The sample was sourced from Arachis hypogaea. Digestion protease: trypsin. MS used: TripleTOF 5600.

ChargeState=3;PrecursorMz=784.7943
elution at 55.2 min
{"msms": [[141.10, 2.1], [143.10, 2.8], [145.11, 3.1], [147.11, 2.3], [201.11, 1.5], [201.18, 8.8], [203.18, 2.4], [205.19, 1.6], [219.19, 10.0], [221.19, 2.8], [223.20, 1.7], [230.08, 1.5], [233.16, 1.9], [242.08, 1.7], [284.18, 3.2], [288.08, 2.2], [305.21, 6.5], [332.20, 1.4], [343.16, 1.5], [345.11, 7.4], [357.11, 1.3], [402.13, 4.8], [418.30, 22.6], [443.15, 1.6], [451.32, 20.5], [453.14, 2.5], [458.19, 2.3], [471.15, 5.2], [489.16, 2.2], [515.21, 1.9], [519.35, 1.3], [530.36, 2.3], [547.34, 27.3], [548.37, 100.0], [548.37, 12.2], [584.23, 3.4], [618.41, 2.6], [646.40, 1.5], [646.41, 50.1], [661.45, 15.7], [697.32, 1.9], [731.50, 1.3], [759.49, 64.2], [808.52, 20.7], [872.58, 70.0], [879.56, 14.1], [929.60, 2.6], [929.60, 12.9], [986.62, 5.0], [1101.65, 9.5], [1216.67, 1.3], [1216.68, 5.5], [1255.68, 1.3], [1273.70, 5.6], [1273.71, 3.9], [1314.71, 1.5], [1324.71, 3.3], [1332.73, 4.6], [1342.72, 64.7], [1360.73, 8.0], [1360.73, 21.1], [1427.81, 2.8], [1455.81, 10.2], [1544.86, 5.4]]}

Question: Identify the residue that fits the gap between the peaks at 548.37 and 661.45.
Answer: Delta = 113.08; match: leucine or isoleucine (L/I) (residue mass 113.08).

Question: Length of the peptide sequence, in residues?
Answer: A total of 17 residues.

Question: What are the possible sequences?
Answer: (itraq8)-IEVLLGGDDGSLAFIPK(itraq8)
P(correct): 0.99

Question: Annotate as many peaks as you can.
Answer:
230.08  int(GGD)
288.08  int(GDD)
305.21  tag ion
332.20  int(LAF)
343.16  int(LGGD)
345.11  int(GGDD)
418.30  b1
451.32  y1
519.35  a2
530.36  y2-H2O
547.34  b2
548.37  y2
618.41  a3
646.41  b3
661.45  y3
759.49  b4
808.52  y4
872.58  b5
879.56  y5
929.60  b6
986.62  b7
1101.65  b8
1216.67  b9
1255.68  b10-H2O
1273.70  b10
1332.73  a11
1342.72  b11-H2O
1360.73  b11
1455.81  b12-H2O
1544.86  b13